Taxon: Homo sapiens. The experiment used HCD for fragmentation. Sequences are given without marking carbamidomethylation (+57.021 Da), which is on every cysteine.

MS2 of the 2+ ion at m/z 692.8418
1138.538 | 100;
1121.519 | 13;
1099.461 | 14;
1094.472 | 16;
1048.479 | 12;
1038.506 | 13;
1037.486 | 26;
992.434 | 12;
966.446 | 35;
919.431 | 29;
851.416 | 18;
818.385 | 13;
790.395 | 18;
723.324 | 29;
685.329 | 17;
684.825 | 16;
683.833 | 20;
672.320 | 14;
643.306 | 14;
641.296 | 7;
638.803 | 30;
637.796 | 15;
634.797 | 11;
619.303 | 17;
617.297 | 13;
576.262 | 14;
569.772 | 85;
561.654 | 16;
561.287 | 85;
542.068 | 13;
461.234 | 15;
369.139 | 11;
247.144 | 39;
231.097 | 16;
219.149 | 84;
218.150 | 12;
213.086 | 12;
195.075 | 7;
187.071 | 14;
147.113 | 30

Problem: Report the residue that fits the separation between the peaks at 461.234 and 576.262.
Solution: Observed 115.028, residue mass 115.027, matched to aspartate (D).

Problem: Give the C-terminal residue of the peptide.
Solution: It is lysine (K).

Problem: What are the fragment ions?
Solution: 147.113 is y1, 218.150 is y2, 461.234 is y4, 576.262 is y5, 723.324 is y6, 851.416 is y7, 966.446 is y8, 1037.486 is y9, 1138.538 is y10, 569.772 is y10²⁺, 619.303 is y11²⁺, 247.144 is b2, 1121.519 is y10-NH3, 219.149 is a2, 683.833 is p-H2O²⁺, 187.071 is internal-AD

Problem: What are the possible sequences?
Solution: FVTADKFDENAK
Estimated confidence: 0.99
Other contenders: none found

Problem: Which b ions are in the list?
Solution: b2.

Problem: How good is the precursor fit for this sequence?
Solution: Theory gives m/z 692.8408; the error is then +1.4 ppm.